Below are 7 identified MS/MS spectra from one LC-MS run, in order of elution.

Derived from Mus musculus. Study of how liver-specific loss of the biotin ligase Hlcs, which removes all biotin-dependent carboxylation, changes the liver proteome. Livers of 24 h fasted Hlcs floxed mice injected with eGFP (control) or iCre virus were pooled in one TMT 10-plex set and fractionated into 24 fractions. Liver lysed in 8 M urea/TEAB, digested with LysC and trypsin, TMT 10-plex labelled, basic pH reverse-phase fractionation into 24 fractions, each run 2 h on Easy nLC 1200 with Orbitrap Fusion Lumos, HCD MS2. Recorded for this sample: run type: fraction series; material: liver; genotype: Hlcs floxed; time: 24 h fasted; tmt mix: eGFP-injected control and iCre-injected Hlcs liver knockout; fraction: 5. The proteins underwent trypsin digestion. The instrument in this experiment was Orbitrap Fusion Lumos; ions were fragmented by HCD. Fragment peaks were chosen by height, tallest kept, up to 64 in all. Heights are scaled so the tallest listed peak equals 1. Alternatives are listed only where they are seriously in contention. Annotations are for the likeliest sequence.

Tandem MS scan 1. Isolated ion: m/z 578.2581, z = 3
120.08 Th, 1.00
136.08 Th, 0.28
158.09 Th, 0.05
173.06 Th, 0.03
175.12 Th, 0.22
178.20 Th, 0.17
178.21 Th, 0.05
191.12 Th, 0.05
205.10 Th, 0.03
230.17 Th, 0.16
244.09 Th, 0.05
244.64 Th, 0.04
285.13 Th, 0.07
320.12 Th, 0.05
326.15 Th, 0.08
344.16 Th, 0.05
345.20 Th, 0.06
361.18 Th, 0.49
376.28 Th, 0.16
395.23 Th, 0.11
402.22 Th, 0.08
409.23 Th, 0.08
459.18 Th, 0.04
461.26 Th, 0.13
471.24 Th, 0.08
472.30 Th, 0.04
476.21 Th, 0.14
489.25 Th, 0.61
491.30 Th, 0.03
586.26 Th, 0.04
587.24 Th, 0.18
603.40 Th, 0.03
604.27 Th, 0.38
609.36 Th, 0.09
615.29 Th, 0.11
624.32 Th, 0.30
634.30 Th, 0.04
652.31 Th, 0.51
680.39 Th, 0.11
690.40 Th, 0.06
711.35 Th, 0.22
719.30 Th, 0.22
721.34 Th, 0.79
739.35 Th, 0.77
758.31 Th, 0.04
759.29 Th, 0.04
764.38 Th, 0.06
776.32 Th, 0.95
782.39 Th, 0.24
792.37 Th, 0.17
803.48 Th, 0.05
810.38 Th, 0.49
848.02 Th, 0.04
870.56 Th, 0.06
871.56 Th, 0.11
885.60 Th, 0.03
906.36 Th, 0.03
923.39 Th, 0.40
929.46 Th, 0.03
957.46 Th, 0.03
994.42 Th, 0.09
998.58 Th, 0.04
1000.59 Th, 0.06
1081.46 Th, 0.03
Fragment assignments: 175.12 is y1, 361.18 is y3, 476.21 is y4, 604.27 is y5, 719.30 is y6, 776.32 is y7, 923.39 is y8, 994.42 is y9, 1081.46 is y10, 345.20 is b1, 402.22 is b2, 489.25 is b3, 652.31 is b4, 739.35 is b5, 810.38 is b6, 957.46 is b7, 158.09 is y1-NH3, 344.16 is y3-NH3, 459.18 is y4-NH3, 586.26 is y5-H2O, 587.24 is y5-NH3, 758.31 is y7-H2O, 759.29 is y7-NH3, 906.36 is y8-NH3, 471.24 is b3-H2O, 634.30 is b4-H2O, 721.34 is b5-H2O, 792.37 is b6-H2O, 461.26 is a3, 624.32 is a4, 711.35 is a5, 782.39 is a6, 929.46 is a7, 173.06 is int. GD, 205.10 is int. FG, 244.09 is int. DQ, 320.12 is int. FGD, 120.08 is Imm-F, 136.08 is Imm-Y, 230.17 is cleaved tag
Possible peptides: {"[TMT6plex]-DGSYSAFGDQN[Deamidated]GER": "very high, 99%"}
Theoretical neutral mass: 1731.7539 Da | Precursor mass error: -0.8 ppm | Neutral mass: 1731.752 Da | Stretches of unproven order: G12-E13

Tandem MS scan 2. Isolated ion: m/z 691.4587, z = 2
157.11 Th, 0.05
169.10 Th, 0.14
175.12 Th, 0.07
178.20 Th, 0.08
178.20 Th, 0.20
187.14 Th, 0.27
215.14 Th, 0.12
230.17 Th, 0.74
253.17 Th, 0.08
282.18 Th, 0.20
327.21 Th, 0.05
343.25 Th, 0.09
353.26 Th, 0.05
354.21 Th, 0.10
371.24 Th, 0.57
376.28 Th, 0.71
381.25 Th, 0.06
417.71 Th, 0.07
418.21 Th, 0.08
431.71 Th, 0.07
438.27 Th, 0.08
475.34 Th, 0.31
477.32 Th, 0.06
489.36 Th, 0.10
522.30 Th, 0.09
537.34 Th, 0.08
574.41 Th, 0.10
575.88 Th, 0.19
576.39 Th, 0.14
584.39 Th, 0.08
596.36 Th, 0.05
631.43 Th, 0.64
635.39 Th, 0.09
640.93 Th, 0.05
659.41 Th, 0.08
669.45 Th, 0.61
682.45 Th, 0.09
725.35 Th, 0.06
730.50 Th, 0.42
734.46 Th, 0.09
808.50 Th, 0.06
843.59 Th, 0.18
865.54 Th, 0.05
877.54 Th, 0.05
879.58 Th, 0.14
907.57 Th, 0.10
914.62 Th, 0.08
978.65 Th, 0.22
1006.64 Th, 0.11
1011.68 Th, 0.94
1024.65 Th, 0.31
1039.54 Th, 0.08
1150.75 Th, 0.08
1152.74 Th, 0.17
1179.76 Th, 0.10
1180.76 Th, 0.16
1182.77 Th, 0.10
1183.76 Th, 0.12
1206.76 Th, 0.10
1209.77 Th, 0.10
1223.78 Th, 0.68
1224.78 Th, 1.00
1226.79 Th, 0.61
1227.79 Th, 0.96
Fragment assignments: 376.28 is y1, 475.34 is y2, 574.41 is y3, 631.43 is y4, 730.50 is y5, 843.59 is y6, 914.62 is y7, 1011.68 is y8, 584.39 is y9++, 640.93 is y10++, 215.14 is b2, 371.24 is b3, 808.50 is b8, 907.57 is b9, 1006.64 is b10, 1150.75 is y9-NH3, 575.88 is y9-NH3++, 354.21 is b3-NH3, 522.30 is b5-NH3, 635.39 is b6-NH3, 734.46 is b7-NH3, 187.14 is a2, 343.25 is a3, 879.58 is a9, 978.65 is a10, 682.45 is precursor-H2O++, 169.10 is int. PA, 282.18 is int. PAL, 381.25 is int. PALV, 438.27 is int. PALVG, 537.34 is int. PALVGV, 230.17 is cleaved tag
Possible peptides: {"TLRPALVGVVK[TMT6plex]": "very high, 99%"}
Theoretical neutral mass: 1380.9020 Da | Precursor mass error: +0.6 ppm | Source protein: GrpE protein homolog 1, mitochondrial (Grpel1, Q99LP6) | Position in protein: 205-215 | Neutral mass: 1380.903 Da | Stretches of unproven order: none

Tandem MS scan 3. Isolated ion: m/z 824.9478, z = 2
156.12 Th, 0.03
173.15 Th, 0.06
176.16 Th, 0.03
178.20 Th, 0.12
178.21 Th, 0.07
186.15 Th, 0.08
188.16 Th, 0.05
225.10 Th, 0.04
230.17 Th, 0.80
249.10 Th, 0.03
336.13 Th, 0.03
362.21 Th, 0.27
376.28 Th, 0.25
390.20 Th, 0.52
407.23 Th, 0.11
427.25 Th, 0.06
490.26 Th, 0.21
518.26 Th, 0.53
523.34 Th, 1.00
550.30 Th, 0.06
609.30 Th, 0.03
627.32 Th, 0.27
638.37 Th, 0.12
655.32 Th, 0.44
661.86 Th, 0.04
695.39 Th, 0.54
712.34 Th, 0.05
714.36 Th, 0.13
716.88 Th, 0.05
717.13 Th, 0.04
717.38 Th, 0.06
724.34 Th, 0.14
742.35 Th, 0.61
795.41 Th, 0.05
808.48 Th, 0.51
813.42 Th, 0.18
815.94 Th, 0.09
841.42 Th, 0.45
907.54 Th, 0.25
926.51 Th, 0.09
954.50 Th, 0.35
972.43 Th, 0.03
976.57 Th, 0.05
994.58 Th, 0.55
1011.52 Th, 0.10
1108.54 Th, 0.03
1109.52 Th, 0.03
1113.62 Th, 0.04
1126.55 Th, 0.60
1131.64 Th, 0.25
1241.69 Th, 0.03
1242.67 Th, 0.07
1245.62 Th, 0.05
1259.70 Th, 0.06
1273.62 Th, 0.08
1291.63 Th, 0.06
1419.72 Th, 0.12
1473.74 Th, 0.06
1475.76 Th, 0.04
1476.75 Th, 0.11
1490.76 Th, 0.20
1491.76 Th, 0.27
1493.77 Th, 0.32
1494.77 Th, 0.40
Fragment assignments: 376.28 is y1, 523.34 is y2, 638.37 is y3, 695.39 is y4, 808.48 is y5, 907.54 is y6, 994.58 is y7, 1131.64 is y8, 1259.70 is y9, 390.20 is b1, 518.26 is b2, 655.32 is b3, 742.35 is b4, 841.42 is b5, 954.50 is b6, 1011.52 is b7, 1126.55 is b8, 1273.62 is b9, 976.57 is y7-H2O, 1113.62 is y8-H2O, 1241.69 is y9-H2O, 1242.67 is y9-NH3, 724.34 is b4-H2O, 1108.54 is b8-H2O, 1109.52 is b8-NH3, 362.21 is a1, 490.26 is a2, 627.32 is a3, 714.36 is a4, 813.42 is a5, 926.51 is a6, 1245.62 is a9, 815.94 is precursor-H2O++, 225.10 is int. HS, 230.17 is cleaved tag
Possible peptides: {"[TMT6plex]-C[Carbamidomethyl]QHSVLGDFK[TMT6plex]": "very high, 99%"}
Theoretical neutral mass: 1647.8809 Da | Precursor mass error: +0.1 ppm | Source protein: Glycine N-methyltransferase (Gnmt, Q9QXF8) | Position in protein: 263-272 | Neutral mass: 1647.881 Da | Stretches of unproven order: none

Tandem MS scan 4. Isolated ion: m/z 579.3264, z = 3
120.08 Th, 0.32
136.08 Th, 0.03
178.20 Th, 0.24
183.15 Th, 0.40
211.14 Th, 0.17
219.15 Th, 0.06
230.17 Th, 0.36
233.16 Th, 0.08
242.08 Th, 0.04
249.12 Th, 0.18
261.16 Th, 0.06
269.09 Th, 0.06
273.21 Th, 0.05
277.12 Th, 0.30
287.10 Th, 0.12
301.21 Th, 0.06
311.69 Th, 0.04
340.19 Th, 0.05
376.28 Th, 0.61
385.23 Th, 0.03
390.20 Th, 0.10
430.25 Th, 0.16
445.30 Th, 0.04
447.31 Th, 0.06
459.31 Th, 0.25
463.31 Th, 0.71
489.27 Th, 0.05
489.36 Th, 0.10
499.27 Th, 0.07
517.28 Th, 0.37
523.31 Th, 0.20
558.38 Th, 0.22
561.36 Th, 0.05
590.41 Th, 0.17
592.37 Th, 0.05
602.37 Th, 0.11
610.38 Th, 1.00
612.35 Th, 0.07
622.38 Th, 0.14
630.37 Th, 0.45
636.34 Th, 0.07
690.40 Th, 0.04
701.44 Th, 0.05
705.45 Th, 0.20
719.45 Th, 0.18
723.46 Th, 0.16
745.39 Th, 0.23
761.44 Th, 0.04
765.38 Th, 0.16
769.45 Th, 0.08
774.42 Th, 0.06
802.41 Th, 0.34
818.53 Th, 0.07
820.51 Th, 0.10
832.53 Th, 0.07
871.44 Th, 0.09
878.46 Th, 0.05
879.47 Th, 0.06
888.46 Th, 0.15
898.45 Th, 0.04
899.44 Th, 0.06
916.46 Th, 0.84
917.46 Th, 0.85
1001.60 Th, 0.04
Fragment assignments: 376.28 is y1, 463.31 is y2, 610.38 is y3, 723.46 is y4, 820.51 is y5, 301.21 is b1, 430.25 is b2, 517.28 is b3, 630.37 is b4, 745.39 is b5, 802.41 is b6, 916.46 is b7, 445.30 is y2-H2O, 592.37 is y3-H2O, 705.45 is y4-H2O, 499.27 is b3-H2O, 612.35 is b4-H2O, 898.45 is b7-H2O, 899.44 is b7-NH3, 273.21 is a1, 602.37 is a4, 774.42 is a6, 888.46 is a7, 183.15 is int. PL-CO, 211.14 is int. PL, 233.16 is int. LF-CO, 261.16 is int. LF, 287.10 is int. N[Deamidated]GN, 120.08 is Imm-F, 230.17 is cleaved tag, 917.46 is b7 iso1
Possible peptides: {"[TMT6plex]-AESLN[Deamidated]GNPLFSK[TMT6plex]": "very high, 99%"}
Theoretical neutral mass: 1734.9558 Da | Precursor mass error: +0.9 ppm | Source protein: Ferrochelatase, mitochondrial (Fech, P22315) | Position in protein: 367-378 | Neutral mass: 1734.957 Da | Stretches of unproven order: none

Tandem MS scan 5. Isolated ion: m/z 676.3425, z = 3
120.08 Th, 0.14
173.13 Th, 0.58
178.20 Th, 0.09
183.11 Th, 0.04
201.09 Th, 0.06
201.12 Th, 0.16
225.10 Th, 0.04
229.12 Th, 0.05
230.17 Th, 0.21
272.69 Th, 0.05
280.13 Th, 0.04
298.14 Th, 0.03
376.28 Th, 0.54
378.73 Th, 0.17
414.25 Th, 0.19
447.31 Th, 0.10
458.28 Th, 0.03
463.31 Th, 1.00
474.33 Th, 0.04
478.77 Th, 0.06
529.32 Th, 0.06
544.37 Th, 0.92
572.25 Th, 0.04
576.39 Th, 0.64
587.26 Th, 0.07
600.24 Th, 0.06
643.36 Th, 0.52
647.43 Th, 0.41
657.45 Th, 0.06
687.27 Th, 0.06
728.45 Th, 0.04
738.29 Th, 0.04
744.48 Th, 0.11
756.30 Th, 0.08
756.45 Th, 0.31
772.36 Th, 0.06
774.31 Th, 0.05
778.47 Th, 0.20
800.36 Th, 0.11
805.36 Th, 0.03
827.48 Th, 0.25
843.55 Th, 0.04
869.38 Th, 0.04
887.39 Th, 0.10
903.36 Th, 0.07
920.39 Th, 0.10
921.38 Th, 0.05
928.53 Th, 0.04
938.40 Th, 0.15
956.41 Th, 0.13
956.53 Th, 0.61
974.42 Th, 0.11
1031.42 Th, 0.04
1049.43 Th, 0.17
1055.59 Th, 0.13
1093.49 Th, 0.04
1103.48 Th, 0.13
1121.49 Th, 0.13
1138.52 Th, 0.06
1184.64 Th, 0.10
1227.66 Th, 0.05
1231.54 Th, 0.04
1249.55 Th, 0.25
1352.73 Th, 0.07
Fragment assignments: 376.28 is y1, 463.31 is y2, 576.39 is y3, 647.43 is y4, 778.47 is y5, 1227.66 is y9, 201.12 is b2, 800.36 is b7, 887.39 is b8, 974.42 is b9, 1121.49 is b10, 1249.55 is b11, 183.11 is b2-H2O, 869.38 is b8-H2O, 956.41 is b9-H2O, 1103.48 is b10-H2O, 1231.54 is b11-H2O, 173.13 is a2, 772.36 is a7, 1093.49 is a10, 225.10 is int. HS, 120.08 is Imm-F, 230.17 is cleaved tag
Possible peptides: {"SIEDFAHSSFQMALSK[TMT6plex]": "very high, 99%"}
Theoretical neutral mass: 2026.0033 Da | Precursor mass error: +1.2 ppm | Source protein: Isocitrate dehydrogenase [NADP] cytoplasmic (Idh1, O88844) | Position in protein: 188-203 | Neutral mass: 2026.006 Da | Stretches of unproven order: S1-I2, E3-H7

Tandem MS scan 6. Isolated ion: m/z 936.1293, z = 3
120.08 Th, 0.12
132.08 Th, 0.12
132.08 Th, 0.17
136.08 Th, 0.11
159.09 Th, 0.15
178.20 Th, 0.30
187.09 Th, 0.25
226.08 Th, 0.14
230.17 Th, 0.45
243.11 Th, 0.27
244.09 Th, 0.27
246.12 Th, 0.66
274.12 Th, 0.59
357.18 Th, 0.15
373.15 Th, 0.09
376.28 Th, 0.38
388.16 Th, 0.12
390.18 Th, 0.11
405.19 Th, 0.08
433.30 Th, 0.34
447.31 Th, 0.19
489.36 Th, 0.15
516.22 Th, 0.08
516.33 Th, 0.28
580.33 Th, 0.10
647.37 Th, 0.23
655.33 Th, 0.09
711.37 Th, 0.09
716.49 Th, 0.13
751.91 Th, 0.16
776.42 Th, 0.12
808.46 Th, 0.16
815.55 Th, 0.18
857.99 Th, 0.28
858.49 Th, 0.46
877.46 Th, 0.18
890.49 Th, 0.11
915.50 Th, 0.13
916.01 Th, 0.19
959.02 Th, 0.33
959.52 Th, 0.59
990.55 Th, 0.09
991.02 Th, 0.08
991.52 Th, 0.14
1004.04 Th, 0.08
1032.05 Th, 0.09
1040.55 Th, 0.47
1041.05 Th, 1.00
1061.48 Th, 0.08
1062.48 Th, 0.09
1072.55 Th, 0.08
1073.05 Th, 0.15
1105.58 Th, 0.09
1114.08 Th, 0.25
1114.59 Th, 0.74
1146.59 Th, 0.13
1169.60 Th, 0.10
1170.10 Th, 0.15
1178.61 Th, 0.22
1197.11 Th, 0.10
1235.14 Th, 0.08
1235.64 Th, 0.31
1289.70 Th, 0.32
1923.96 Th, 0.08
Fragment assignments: 376.28 is y1, 433.30 is y2, 580.33 is y3, 711.37 is y4, 991.02 is y16++, 1072.55 is y17++, 274.12 is b2, 388.16 is b3, 516.22 is b4, 516.33 is y3-CH4SO, 647.37 is y4-CH4SO, 776.42 is y5-CH4SO, 877.46 is y6-CH4SO, 990.55 is y7-CH4SO, 1289.70 is y10-CH4SO, 959.02 is y16-CH4SO++, 1040.55 is y17-CH4SO++, 246.12 is a2, 390.18 is int. NQF, 120.08 is Imm-F, 136.08 is Imm-Y, 159.09 is Imm-W, 230.17 is cleaved tag, 959.52 is y16-CH4SO++ iso1, 991.52 is y16++ iso1, 1041.05 is y17-CH4SO++ iso1, 1073.05 is y17++ iso1
Possible peptides: {"SWNQFYSDVLGRPTTLTEMM[Oxidation]GK[TMT6plex]": "high, 85%"}
Theoretical neutral mass: 2805.3669 Da | Precursor mass error: -0.3 ppm | Source protein: UDP-glucuronosyltransferase (Ugt2b1, Q8R084) | Position in protein: 232-253 | Neutral mass: 2805.366 Da | Stretches of unproven order: S1-W2, S7-E18

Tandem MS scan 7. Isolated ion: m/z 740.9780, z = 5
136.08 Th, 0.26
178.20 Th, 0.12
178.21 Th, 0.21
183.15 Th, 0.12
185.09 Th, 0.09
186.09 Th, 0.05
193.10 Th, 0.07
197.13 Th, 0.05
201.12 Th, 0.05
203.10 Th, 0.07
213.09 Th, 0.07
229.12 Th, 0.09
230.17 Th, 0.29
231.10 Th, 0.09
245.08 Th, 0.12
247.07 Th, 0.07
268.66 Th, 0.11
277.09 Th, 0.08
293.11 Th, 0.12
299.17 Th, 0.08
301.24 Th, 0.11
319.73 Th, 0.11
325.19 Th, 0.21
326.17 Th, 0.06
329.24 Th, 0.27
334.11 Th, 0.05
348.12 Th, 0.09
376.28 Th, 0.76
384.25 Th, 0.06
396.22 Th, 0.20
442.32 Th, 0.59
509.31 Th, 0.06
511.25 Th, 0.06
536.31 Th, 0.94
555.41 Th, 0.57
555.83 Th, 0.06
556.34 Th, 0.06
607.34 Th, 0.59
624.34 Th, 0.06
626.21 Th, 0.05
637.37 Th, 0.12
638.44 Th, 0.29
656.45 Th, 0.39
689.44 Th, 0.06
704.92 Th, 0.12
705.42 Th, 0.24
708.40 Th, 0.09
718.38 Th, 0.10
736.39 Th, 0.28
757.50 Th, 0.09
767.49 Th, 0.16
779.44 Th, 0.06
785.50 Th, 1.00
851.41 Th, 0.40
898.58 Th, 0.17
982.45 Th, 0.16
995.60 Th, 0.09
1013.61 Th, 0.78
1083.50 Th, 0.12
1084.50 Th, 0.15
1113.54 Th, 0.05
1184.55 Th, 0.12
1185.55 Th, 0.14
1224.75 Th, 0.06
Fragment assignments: 376.28 is y1, 536.31 is y2, 268.66 is y2++, 607.34 is y3, 736.39 is y4, 851.41 is y5, 982.45 is y6, 1083.50 is y7, 1184.55 is y8, 329.24 is b1, 442.32 is b2, 555.41 is b3, 656.45 is b4, 785.50 is b5, 898.58 is b6, 1013.61 is b7, 718.38 is y4-H2O, 638.44 is b4-H2O, 767.49 is b5-H2O, 995.60 is b7-H2O, 301.24 is a1, 757.50 is a5, 185.09 is int. DP-CO, 186.09 is int. NA, 201.12 is int. VT, 203.10 is int. TT, 213.09 is int. DP, 229.12 is int. ID, 231.10 is int. TE, 245.08 is int. DE, 247.07 is int. MD, 277.09 is int. M[Oxidation]E, 293.11 is int. YE, 299.17 is int. INA, 325.19 is int. PIN, 326.17 is int. IDP, 334.11 is int. M[Oxidation]EG, 348.12 is int. AM[Oxidation]E, 396.22 is int. PINA, 509.31 is int. PINAL, 637.37 is int. PINALQ, 136.08 is Imm-Y, 230.17 is cleaved tag, 1084.50 is y7 iso1, 1185.55 is y8 iso1
Possible peptides: {"[TMT6plex]-VIITEIDPINALQAAM[Oxidation]EGYEVTTMDEAC[Carbamidomethyl]K[TMT6plex] as its M+1 isotope": "very high, 99%"}
Theoretical neutral mass: 3698.8499 Da | Neutral mass: 3699.854 Da (M+1 peak) | Stretches of unproven order: P8-V21